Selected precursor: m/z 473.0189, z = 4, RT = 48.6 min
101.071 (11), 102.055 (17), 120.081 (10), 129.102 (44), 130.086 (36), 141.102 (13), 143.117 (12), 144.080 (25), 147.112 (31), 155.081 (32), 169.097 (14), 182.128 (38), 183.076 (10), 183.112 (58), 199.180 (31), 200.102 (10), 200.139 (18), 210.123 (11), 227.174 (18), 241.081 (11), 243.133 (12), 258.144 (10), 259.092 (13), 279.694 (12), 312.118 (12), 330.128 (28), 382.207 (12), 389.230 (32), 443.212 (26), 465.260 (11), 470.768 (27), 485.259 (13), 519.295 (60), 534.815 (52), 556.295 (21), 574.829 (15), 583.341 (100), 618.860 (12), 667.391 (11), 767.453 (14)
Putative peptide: IIEEAPAPGINPEVRRK
Match probability: 99%
Modifications: none | Chemical formula: C83H141N25O25 | Theoretical neutral mass: 1888.0530 Da | Error: -3.5 ppm | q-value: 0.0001 | Source protein: Methylcrotonoyl-CoA carboxylase subunit alpha, mitochondrial (Mccc1, Q99MR8) | Position in protein: 281-297 | Species: Mus musculus | Neutral mass: 1888.046 Da
What each peak is: 102.055 = Imm-E; 129.102 = y1-H2O; 130.086 = y1-NH3; 141.102 = internal AP-CO; 147.112 = y1; 155.081 = internal PG; 169.097 = internal AP; 199.180 = a2; 227.174 = b2; 241.081 = internal EE-H2O; 243.133 = internal IE; 259.092 = internal EE; 279.694 = y4 2+; 312.118 = internal EEA-H2O; 330.128 = internal EEA; 382.207 = internal PGIN; 389.230 = y10 3+; 443.212 = internal IEEA; 485.259 = b4; 534.815 = y9 2+; 556.295 = b5; 574.829 = y10-NH3 2+; 583.341 = y10 2+; 618.860 = y11 2+; 667.391 = y12 2+; 767.453 = y6-NH3

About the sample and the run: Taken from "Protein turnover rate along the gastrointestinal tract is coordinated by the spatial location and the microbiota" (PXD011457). The sample under study is from Mus musculus. Digestion protease: trypsin. Fragmentation = HCD.